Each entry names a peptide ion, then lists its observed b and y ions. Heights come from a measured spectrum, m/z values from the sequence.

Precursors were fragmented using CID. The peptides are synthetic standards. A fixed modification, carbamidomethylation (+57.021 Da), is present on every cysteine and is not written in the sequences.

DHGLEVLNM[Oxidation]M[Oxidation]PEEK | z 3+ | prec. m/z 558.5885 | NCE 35
203.103  0.003 (y3^2) | 212.103  0.003 (b4^2) | 251.629  0.012 (y4^2) | 253.093  0.031 (b2) | 276.155  0.088 (y2) | 310.115  0.012 (b3) | 325.147  0.066 (y5^2) | 326.158  0.037 (b6^2)
382.701  0.252 (b7^2) | 398.664  0.183 (y6^2) | 405.198  0.015 (y3) | 423.199  0.035 (b4) | 439.722  0.208 (b8^2) | 455.686  0.961 (y7^2) | 502.251  0.552 (y4) | 512.228  0.394 (y8^2)
513.240  0.475 (b9^2) | 552.241  0.053 (b5) | 561.762  0.001 (y9^2) | 586.757  0.367 (b10^2) | 626.283  0.018 (y10^2) | 635.284  0.028 (b11^2) | 649.286  0.375 (y5) | 651.310  0.861 (b6)
682.825  0.013 (y11^2) | 699.805  0.191 (b12^2) | 764.326  1.000 (b13^2) | 764.394  1.000 (b7) | 796.322  0.290 (y6) | 878.437  0.091 (b8) | 910.365  0.488 (y7) | 1023.449  0.021 (y8)
1025.472  0.029 (b9) | 1122.517  0.001 (y9) | 1172.507  0.014 (b10) | 1269.560  0.001 (b11)

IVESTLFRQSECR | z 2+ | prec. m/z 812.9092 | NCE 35
335.150  0.489 (y2) | 342.202  0.023 (b3) | 418.196  0.017 (y6^2) | 429.234  0.017 (b4) | 464.192  0.029 (y3) | 473.771  0.007 (b8^2) | 491.730  0.020 (y7^2) | 530.282  0.026 (b5)
548.272  0.055 (y8^2) | 551.224  0.110 (y4) | 581.317  0.032 (b10^2) | 598.796  0.046 (y9^2) | 642.312  1.000 (y10^2) | 643.366  0.093 (b6) | 679.283  0.216 (y5) | 706.833  0.091 (y11^2)
756.367  0.042 (y12^2) | 790.435  0.065 (b7) | 835.384  0.013 (y6) | 946.536  0.123 (b8) | 982.452  0.015 (y7) | 1074.594  0.035 (b9) | 1095.536  0.014 (y8) | 1161.626  0.078 (b10)
1196.584  0.003 (y9) | 1283.616  0.003 (y10) | 1290.669  0.808 (b11) | 1450.699  0.111 (b12)

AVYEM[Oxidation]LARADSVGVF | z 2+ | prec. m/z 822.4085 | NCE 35
265.155  0.008 (y2) | 322.176  0.090 (y3) | 334.176  0.001 (b3) | 421.245  0.033 (y4) | 461.243  0.001 (y9^2) | 463.219  0.001 (b4) | 475.742  0.014 (b8^2) | 508.277  0.018 (y5)
511.260  0.013 (b9^2) | 517.785  0.008 (y10^2) | 568.774  0.039 (b10^2) | 591.303  0.002 (y11^2) | 610.254  0.006 (b5) | 612.290  0.087 (b11^2) | 623.304  0.018 (y6) | 661.824  0.095 (b12^2)
690.335  0.906 (b13^2) | 694.341  0.021 (y7) | 723.338  0.015 (b6) | 737.356  0.014 (y13^2) | 739.869  1.000 (b14^2) | 794.375  0.035 (b7) | 850.442  0.027 (y8) | 921.479  0.014 (y9)
950.476  0.082 (b8) | 1021.514  0.062 (b9) | 1034.563  0.008 (y10) | 1136.541  0.109 (b10) | 1181.598  0.004 (y11) | 1223.573  0.104 (b11) | 1310.641  0.001 (y12) | 1322.641  0.508 (b12)
1379.662  0.064 (b13) | 1478.731  0.002 (b14)

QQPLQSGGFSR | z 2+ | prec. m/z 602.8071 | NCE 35
175.119  0.031 (y1) | 257.124  0.114 (b2) | 262.135  0.061 (y5^2) | 262.151  0.061 (y2) | 354.177  0.008 (b3) | 409.219  0.014 (y3) | 426.222  0.023 (y8^2) | 466.241  0.131 (y4)
467.261  0.070 (b4) | 474.749  1.000 (y9^2) | 523.262  0.169 (y5) | 538.778  0.101 (y10^2) | 610.294  0.421 (y6) | 682.352  0.021 (b6) | 738.353  0.176 (y7) | 739.373  0.057 (b7)
796.395  0.006 (b8) | 851.437  0.024 (y8) | 943.463  0.040 (b9) | 948.490  0.516 (y9) | 1030.495  0.022 (b10) | 1076.548  0.057 (y10)

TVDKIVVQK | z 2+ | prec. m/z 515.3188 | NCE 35
147.113  0.030 (y1) | 201.123  0.176 (b2) | 275.171  0.109 (y2) | 279.168  0.001 (b5^2) | 316.150  0.120 (b3) | 357.747  0.157 (y6^2) | 374.240  0.224 (y3) | 378.237  0.013 (b7^2)
415.261  0.754 (y7^2) | 442.266  0.030 (b8^2) | 444.245  0.075 (b4) | 464.795  0.104 (y8^2) | 473.308  0.374 (y4) | 557.329  0.199 (b5) | 586.392  0.455 (y5) | 656.398  0.221 (b6)
714.487  0.272 (y6) | 755.466  0.278 (b7) | 829.514  1.000 (y7) | 883.525  0.214 (b8) | 928.583  0.004 (y8)

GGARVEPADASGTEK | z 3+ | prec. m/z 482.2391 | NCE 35
147.113  0.009 (y1) | 171.598  0.006 (b4^2) | 186.087  0.004 (b3) | 189.105  0.003 (y3^2) | 221.132  0.006 (b5^2) | 261.132  0.008 (y5^2) | 276.155  0.021 (y2) | 285.653  0.189 (b6^2)
296.650  0.040 (y6^2) | 334.180  0.140 (b7^2) | 342.188  0.028 (b4) | 354.164  0.238 (y7^2) | 369.698  1.000 (b8^2) | 377.203  0.026 (y3) | 389.682  0.046 (y8^2) | 427.212  0.553 (b9^2)
434.225  0.275 (y4) | 438.209  0.633 (y9^2) | 441.257  0.056 (b5) | 462.730  0.513 (b10^2) | 506.246  0.385 (b11^2) | 521.257  0.415 (y5) | 534.757  0.013 (b12^2) | 552.264  0.017 (y11^2)
570.299  0.558 (b6) | 585.281  0.033 (b13^2) | 592.294  0.322 (y6) | 630.315  0.026 (y12^2) | 649.802  0.055 (b14^2) | 665.833  0.023 (y13^2) | 667.352  0.015 (b7) | 694.344  0.006 (y14^2)
707.321  0.698 (y7) | 738.389  0.137 (b8) | 778.358  0.057 (y8) | 853.416  0.040 (b9) | 875.411  0.092 (y9) | 924.453  0.005 (b10) | 1004.453  0.001 (y10)

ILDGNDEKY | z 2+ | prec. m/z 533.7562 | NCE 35
182.081  0.051 (y1) | 227.175  0.217 (b2) | 310.176  0.041 (y2) | 342.202  0.062 (b3) | 363.159  0.001 (y6^2) | 399.224  0.007 (b4) | 439.219  0.077 (y3) | 443.219  0.034 (b8^2)
477.214  0.033 (y8^2) | 513.267  0.013 (b5) | 554.246  0.022 (y4) | 628.294  0.073 (b6) | 668.289  0.021 (y5) | 725.310  0.127 (y6) | 757.336  0.051 (b7) | 840.337  1.000 (y7)
885.431  0.111 (b8) | 953.421  0.097 (y8)

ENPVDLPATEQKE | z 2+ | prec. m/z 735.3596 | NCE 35
244.093  0.032 (b2) | 276.155  0.044 (y2) | 341.146  0.005 (b3) | 353.174  0.001 (y6^2) | 404.214  0.046 (y3) | 440.214  0.029 (b4) | 458.243  0.001 (y8^2) | 533.257  0.061 (y4)
555.241  0.050 (b5) | 565.290  0.001 (y10^2) | 613.817  1.000 (y11^2) | 634.304  0.147 (y5) | 661.833  0.003 (b12^2) | 668.325  0.246 (b6) | 670.838  0.022 (y12^2) | 705.341  0.028 (y6)
765.378  0.004 (b7) | 802.394  0.877 (y7) | 836.415  0.037 (b8) | 915.478  0.240 (y8) | 937.463  0.030 (b9) | 1030.505  0.272 (y9) | 1066.505  0.032 (b10) | 1129.573  0.024 (y10)
1194.564  0.041 (b11) | 1226.626  0.177 (y11) | 1322.659  0.001 (b12)

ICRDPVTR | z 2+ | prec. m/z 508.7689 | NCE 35
175.119  0.037 (y1) | 273.129  0.003 (b4^2) | 274.122  0.013 (b2) | 276.167  0.010 (y2) | 294.161  0.002 (y5^2) | 321.655  0.003 (b5^2) | 371.189  0.006 (b6^2) | 372.212  0.013 (y6^2)
375.235  0.004 (y3) | 421.713  0.008 (b7^2) | 430.223  0.033 (b3) | 452.227  0.016 (y7^2) | 472.288  1.000 (y4) | 545.250  0.937 (b4) | 587.315  0.029 (y5) | 642.303  0.005 (b5)
741.371  0.038 (b6) | 743.416  0.003 (y6) | 842.419  0.031 (b7) | 903.447  0.001 (y7)